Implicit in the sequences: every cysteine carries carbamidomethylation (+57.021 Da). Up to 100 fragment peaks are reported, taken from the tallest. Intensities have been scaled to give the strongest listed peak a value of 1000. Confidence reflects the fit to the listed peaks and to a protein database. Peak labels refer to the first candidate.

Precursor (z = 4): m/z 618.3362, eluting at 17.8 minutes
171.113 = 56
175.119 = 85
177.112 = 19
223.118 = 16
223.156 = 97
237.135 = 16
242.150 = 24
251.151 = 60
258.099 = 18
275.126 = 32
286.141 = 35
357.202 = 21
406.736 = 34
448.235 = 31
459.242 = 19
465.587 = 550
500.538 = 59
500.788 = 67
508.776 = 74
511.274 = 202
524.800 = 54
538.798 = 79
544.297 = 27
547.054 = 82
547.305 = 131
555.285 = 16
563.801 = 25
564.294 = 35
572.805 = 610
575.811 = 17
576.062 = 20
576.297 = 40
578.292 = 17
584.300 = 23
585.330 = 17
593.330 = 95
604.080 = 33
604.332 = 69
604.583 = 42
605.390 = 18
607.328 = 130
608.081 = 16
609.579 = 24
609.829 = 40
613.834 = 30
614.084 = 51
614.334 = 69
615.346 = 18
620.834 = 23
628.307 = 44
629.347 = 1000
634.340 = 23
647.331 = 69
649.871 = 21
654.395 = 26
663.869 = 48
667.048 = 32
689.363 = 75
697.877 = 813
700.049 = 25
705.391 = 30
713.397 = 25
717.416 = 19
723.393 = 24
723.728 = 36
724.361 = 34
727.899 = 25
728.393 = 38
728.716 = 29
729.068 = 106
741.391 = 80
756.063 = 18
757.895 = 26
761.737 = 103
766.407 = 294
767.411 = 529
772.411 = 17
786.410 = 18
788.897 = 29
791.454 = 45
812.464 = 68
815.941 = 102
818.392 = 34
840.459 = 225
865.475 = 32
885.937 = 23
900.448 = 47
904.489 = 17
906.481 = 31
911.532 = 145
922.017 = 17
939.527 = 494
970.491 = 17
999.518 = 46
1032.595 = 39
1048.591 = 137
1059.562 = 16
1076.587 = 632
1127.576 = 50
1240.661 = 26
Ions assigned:
y1+ +R	175.119
y3+ +CL	448.235
y4+ +Q	576.297
y5+ +A	647.331
y7++ +NR	459.242
y8++ +V	508.776
y9++ +Q	572.805
y10++ +I	629.347
y11++ +H	697.877
y11+++	465.587
y12++ +H	766.407
y12+++	511.274
y13++ +V	815.941
y13+++	544.297
y14++ +V	865.475
y15++ +L	922.017
y16+++ +R	667.048
y17+++ +D	705.391
y18+++ +A	729.068
y18++++	547.054
y19+++ +D	767.411
y19++++	575.811
y20++++ +L	604.080
b2+ +GL	171.113
b3+ +D	286.141
b6+ +ADR	628.307
b7+ +L	741.391
b8+ +V	840.459
b9+ +V	939.527
b10+ +H	1076.587
b10++	538.798
b11++ +H	607.328
b12++ +I	663.869
b13++ +Q	727.899
y6-NH3+	786.410
y7-NH3+	900.448
y8-NH3+	999.518
y9-NH3+	1127.576
y9-NH3++	564.294
y10-NH3+	1240.661
y10-NH3++	620.834
y11-NH3++	689.363
y12-NH3++	757.895
b7-NH3+	724.361
b10-NH3+	1059.562
a7+	713.397
a8+	812.464
a9+	911.532
a10+	1048.591
p-H2O++++	613.834
p-NH3++++	614.084
int HI-CO	223.156
int VH	237.135
int IQ	242.150
int HI	251.151
int HH	275.126
y18++++ 13C	547.305
y19++++ 13C	576.062
y20++++ 13C	604.332
y20++++ 13C2	604.583
p-NH3++++ 13C	614.334
Top candidate: GLDADRLVVHHIQVNRAQCLR
Estimated confidence: very high
Modifications: only the fixed ones
Monoisotopic mass: 2469.3135 Da
Mass error: +0.9 ppm
Cleavages seen: 18 of 20
Precursor neutral mass: 2469.316 Da

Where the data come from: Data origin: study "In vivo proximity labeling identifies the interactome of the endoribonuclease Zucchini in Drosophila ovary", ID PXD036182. The sample comes from Drosophila melanogaster. Experimental condition: material: ovary; genotype: transgenic Zucchini-TurboID; treatment: bait: Zucchini-TurboID; extract: streptavidin-enriched biotinylated peptides. The digestion used trypsin. Instrument: Orbitrap Eclipse, HCD.